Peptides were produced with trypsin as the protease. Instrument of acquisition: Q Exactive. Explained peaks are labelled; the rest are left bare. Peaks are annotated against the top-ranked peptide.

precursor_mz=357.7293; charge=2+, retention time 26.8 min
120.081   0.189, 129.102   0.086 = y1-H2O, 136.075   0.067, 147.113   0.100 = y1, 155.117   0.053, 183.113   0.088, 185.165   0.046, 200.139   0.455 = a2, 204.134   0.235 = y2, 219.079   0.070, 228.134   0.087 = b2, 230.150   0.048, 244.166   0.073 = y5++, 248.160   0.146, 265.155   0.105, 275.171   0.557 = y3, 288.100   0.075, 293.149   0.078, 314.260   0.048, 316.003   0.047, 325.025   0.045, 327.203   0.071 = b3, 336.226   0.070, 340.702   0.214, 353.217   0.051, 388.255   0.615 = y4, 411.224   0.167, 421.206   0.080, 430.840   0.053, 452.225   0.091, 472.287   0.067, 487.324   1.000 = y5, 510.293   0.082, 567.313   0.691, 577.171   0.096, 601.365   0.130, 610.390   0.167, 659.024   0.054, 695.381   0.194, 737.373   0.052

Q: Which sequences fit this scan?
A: NIVLAGK [0.98]

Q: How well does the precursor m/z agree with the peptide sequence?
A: By calculation the m/z is 357.7291, which means an error of +0.7 ppm.

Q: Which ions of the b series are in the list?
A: b2 and b3.

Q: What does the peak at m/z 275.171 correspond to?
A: The peak at m/z 275.171 is y3: the last 3 residues (AGK), charge 1+.

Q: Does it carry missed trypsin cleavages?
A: It has none.